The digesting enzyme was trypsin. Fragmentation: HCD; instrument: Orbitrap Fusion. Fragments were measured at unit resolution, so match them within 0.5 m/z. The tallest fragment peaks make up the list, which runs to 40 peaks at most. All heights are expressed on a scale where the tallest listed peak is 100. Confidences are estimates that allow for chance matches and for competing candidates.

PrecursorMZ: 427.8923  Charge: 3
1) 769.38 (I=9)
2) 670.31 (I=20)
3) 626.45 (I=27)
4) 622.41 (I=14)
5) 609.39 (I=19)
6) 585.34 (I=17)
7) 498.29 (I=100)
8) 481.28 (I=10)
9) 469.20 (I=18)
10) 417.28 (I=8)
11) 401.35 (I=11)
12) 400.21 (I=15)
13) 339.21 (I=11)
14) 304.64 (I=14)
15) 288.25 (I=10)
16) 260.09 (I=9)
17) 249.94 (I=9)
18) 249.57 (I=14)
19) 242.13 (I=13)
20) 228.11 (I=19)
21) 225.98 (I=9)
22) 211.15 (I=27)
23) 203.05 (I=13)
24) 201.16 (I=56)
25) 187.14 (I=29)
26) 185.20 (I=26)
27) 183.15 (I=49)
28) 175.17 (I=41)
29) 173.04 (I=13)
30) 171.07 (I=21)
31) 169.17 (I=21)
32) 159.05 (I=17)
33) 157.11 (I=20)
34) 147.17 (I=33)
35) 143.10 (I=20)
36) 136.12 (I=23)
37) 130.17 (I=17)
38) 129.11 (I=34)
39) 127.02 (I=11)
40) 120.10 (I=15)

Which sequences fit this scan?
* VGTSPAVATHWR (85%)
* something else (15%)

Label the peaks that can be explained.
mz,ion
498.29,y3
175.17,y1
129.11,a2
157.11,b2
670.31,y5
469.20,y8 2+
159.05,immonium W
481.28,y3-NH3
769.38,y6
249.94,y3 2+